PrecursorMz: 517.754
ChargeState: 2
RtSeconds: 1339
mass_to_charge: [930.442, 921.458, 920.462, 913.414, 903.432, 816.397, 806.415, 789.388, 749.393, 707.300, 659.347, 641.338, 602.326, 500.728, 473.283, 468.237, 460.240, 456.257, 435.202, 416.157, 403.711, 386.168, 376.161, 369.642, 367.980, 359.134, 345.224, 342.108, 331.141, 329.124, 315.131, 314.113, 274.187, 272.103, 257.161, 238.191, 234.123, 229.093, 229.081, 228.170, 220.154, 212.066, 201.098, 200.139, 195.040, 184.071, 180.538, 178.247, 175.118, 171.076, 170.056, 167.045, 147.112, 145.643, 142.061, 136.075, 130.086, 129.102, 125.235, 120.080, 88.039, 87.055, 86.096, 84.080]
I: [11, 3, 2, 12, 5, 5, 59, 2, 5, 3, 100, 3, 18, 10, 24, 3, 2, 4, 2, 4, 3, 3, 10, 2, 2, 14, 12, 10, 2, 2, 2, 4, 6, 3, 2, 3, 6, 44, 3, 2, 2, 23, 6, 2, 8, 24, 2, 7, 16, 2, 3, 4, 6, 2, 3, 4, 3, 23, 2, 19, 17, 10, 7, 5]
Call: NNFGEQAVR [99%]
Chemical formula: C43H67N15O15
Calculated mass: 1033.4941 Da
Bonds covered: 8 of 8
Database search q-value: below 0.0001
Measured neutral mass: 1033.493 Da
Explained peaks:
175.118,y1
274.187,y2
345.224,y3
473.283,y4
602.326,y5
659.347,y6
806.415,y7
403.711,y7^2
920.462,y8
229.093,b2
376.161,b3
257.161,y2-17
456.257,y4-17
641.338,y6-18
789.388,y7-17
903.432,y8-17
212.066,b2-17
359.134,b3-17
416.157,b4-17
87.055,a1
201.098,a2
315.131,GEQ internal
386.168,GEQA internal
120.080,Imm-F

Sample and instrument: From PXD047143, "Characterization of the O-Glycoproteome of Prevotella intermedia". The sample originates from Prevotella intermedia ATCC 25611 = DSM 20706. Recorded for this sample: strain: ATCC 25611. Protein cleavage by trypsin. Note that the instrument was Orbitrap Fusion Lumos.